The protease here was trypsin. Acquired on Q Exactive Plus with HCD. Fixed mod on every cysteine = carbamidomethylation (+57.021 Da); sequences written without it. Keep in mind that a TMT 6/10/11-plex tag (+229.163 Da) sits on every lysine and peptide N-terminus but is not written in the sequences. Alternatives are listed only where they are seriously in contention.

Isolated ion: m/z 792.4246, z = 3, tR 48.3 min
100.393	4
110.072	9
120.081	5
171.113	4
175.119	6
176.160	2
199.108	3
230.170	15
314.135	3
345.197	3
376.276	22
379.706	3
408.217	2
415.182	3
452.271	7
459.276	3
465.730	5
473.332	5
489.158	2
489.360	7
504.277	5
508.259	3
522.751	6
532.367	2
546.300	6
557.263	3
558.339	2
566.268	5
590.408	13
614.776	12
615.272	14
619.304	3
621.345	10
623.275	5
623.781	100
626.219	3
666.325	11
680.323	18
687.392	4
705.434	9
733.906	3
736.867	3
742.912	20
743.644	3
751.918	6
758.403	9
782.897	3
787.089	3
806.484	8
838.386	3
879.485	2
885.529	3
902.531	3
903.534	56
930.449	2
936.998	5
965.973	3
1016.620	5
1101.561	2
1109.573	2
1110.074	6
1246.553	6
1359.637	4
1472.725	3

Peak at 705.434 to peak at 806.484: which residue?
The gap amounts to 101.050; the matching residue is threonine (T) at residue mass 101.048.

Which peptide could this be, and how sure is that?
DYLHGDNSDIIPTDTIK
Posterior probability: 0.99

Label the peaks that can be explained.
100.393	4 unknown
110.072	9 Imm-H
120.081	5 unknown
171.113	4 internal-PT-CO
175.119	6 unknown
176.160	2 unknown
199.108	3 internal-PT
230.170	15 intact tag
314.135	3 internal-PTD
345.197	3 b1
376.276	22 y1
379.706	3 b4 2+
408.217	2 b5 2+
415.182	3 internal-PTDT
452.271	7 y6 2+
459.276	3 unknown
465.730	5 b6 2+
473.332	5 unknown
489.158	2 unknown
489.360	7 y2
504.277	5 unknown
508.259	3 b2
522.751	6 b7 2+
532.367	2 unknown
546.300	6 unknown
557.263	3 b8-H2O 2+
558.339	2 unknown
566.268	5 b8 2+
590.408	13 y3
614.776	12 b9-H2O 2+
615.272	14 b9-NH3 2+
619.304	3 unknown
621.345	10 b3
623.275	5 unknown
623.781	100 b9 2+
626.219	3 unknown
666.325	11 unknown
680.323	18 b10 2+
687.392	4 unknown
705.434	9 y4
733.906	3 unknown
736.867	3 b11 2+
742.912	20 unknown
743.644	3 unknown
751.918	6 unknown
758.403	9 b4
782.897	3 unknown
787.089	3 unknown
806.484	8 y5
838.386	3 unknown
879.485	2 unknown
885.529	3 y6-H2O
902.531	3 unknown
903.534	56 y6
930.449	2 b6
936.998	5 unknown
965.973	3 unknown
1016.620	5 y7
1101.561	2 unknown
1109.573	2 unknown
1110.074	6 unknown
1246.553	6 b9
1359.637	4 b10
1472.725	3 b11

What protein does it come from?
Uricase (Uox, P25688), residues 56 to 72.

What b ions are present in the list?
b1, b2, b3, b4, b5, b6, b7, b8, b9, b10 and b11.

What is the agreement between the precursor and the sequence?
The calculated m/z comes out at 792.4213, for an error of +4.1 ppm.

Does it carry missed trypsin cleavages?
Zero missed sites.